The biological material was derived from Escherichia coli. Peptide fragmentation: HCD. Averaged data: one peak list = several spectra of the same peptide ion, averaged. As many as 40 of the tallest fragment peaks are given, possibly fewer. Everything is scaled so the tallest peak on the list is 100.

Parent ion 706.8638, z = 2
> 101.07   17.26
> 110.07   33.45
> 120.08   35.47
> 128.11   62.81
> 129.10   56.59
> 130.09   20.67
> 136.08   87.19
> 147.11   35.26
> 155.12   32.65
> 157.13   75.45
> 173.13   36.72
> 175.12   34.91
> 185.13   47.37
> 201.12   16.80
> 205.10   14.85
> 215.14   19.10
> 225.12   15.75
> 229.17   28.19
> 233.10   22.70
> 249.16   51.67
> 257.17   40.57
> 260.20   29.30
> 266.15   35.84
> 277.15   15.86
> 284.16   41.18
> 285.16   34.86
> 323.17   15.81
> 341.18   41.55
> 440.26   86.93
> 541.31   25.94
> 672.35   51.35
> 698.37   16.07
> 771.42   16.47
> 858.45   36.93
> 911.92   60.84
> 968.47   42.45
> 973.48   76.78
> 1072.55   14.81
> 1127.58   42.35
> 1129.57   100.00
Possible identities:
#1 [Acetyl]-LQGVDSVMTPPAR | 99%
PTMs: acetylation on the N-terminus; Elemental formula: C60H101N17O20S; Theoretical neutral mass: 1411.7130 Da; Explained intensity: 36%
Peak labels: imm. Q = 101.07; a1 = 128.11; y1 = 175.12; MT-CO internal = 205.10; MT internal = 233.10; b2-H2O = 266.15; b2 = 284.16; QGV internal = 285.16; b3-H2O = 323.17; b3 = 341.18; y5 = 541.31; y6 = 672.35; y7 = 771.42; y8 = 858.45; y10 = 1072.55; y11 = 1129.57